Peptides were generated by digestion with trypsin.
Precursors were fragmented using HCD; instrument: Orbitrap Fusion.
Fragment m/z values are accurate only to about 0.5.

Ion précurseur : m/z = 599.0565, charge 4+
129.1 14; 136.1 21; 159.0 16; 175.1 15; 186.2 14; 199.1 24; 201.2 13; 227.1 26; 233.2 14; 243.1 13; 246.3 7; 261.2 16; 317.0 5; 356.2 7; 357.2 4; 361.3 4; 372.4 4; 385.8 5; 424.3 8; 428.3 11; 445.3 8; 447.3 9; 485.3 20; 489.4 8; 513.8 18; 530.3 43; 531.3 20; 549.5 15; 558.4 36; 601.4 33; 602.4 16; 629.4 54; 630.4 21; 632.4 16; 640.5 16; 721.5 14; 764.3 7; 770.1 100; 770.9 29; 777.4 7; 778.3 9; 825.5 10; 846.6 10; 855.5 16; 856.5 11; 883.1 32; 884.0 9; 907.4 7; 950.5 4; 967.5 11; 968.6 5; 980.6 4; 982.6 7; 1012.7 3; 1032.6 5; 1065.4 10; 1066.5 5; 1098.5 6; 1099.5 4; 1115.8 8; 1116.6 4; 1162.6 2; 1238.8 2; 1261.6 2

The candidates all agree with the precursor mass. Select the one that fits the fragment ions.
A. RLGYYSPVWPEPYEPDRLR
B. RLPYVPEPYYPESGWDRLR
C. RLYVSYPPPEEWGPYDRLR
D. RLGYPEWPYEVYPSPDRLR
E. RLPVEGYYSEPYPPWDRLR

Best fit: B

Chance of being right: 99%
Assignments:
129.1	a1
136.1	imm Y
159.0	imm W
175.1	y1
428.3	b7²⁺
445.3	y7²⁺
513.8	y12³⁺
530.3	b4
531.3	b4+i
549.5	b9-H2O²⁺ or y9-H2O²⁺
558.4	y9²⁺ or b9²⁺
601.4	a5
629.4	b5
630.4	b5+i
721.5	y11²⁺
770.1	y12²⁺
855.5	b7
856.5	b7+i
883.1	y14²⁺
1115.8	b9 or y9